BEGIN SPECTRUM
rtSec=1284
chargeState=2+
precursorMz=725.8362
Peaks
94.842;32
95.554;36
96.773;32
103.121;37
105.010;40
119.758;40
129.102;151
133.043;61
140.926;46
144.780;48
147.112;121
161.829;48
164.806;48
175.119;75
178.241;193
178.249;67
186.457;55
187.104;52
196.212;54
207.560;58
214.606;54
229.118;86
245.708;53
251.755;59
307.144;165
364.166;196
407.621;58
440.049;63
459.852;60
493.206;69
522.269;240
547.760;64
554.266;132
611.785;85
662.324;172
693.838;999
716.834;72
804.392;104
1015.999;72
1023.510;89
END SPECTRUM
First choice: VEDM[Oxidation]RPTLEGC[Carbamidomethyl]K - 99%
Formula: C58H99N17O22S2; Calculated mass: 1449.6592 Da; Precursor error: -0.9 ppm; Intensity explained: 61%; Bonds covered: 7 of 11; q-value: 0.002; Measured neutral mass: 1449.658 Da; Order not fixed by the main ion series: V1-E2, M4-R5, P6-L8
Fragment assignments: 129.10 y(1)-H2O, 133.04 immonium C(cam), 147.11 y(1), 229.12 b(2), 307.14 y(2), 364.17 y(3), 493.21 y(4), 522.27 y(9)-CH4SO 2+, 554.27 y(9) 2+, 611.79 y(10) 2+, 693.84 parent-CH4SO 2+, 716.83 parent-H2O 2+, 804.39 y(7), 1023.51 b(9)-CH4SO

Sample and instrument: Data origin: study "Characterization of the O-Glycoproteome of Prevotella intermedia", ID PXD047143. The specimen is from Prevotella intermedia ATCC 25611 = DSM 20706. Recorded for this sample: strain: ATCC 25611. Protein digestion was performed with trypsin. Fragmentation was carried out by HCD, with Orbitrap Fusion Lumos as the instrument.